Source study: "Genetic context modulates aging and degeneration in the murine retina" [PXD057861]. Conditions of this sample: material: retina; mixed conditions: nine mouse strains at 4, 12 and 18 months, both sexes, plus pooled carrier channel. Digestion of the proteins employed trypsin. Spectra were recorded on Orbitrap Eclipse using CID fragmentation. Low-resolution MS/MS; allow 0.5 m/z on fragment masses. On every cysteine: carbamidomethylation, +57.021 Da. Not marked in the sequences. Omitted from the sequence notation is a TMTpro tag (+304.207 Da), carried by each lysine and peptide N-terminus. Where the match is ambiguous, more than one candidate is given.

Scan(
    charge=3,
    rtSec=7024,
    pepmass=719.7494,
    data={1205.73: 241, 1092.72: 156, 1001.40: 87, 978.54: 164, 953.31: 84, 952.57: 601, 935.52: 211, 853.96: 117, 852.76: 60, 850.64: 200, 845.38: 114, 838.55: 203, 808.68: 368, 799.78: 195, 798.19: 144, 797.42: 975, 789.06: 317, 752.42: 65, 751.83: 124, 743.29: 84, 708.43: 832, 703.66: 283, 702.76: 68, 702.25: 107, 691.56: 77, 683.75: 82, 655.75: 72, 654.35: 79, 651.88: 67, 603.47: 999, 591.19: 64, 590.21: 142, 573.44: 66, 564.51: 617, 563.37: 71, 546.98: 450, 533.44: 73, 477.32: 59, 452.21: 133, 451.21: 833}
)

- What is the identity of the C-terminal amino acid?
  Lysine (K).

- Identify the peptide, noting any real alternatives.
  1. ALTLFQNINNCLK	secure

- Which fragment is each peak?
  451.21	y1+
452.21	y1+ isotope
533.44	y6++
546.98	b7++
564.51	y2+
590.21	y7++ or b3+
603.47	b8++
654.35	y8++
703.66	b4+
708.43	b10-H2O++
797.42	b11++
838.55	y4+
850.64	b5+
853.96	b12++
935.52	y5-NH3+
952.57	y5+
978.54	b6+
1092.72	b7+
1205.73	b8+

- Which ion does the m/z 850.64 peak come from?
  Peak m/z 850.64 -> b5+: the first 5 residues (ALTLF), charge 1+.